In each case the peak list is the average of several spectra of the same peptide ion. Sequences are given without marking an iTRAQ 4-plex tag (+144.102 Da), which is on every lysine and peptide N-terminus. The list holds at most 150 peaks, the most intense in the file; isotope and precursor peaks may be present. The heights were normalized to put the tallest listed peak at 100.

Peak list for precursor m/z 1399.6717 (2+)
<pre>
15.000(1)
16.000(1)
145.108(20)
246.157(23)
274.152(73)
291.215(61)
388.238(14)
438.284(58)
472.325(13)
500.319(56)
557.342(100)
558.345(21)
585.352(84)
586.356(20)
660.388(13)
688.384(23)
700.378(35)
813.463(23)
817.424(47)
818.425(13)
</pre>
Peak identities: y1 +K 291.22 | y2 +F 438.28 | y3 +F 585.35 | y4 +D 700.38 | y5 +L 813.46 | b1 +E 274.15 | b3 +IL 500.32 | b4 +G 557.34 | b5 +M 688.38 | b6 +E 817.42 | a1 246.16 | a3 472.33 | a5 660.39 | whole tag 145.11 | b4 M+1 558.35 | y3 M+1 586.36 | b6 M+1 818.43
Matches: {"EILGMEYDDDAYSPLELDFFK": "confident"}
Theoretical neutral mass: 2797.3288 Da
Matched intensity: 98%

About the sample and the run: The sample comes from Plasmodium falciparum. Which fragmentation method? HCD.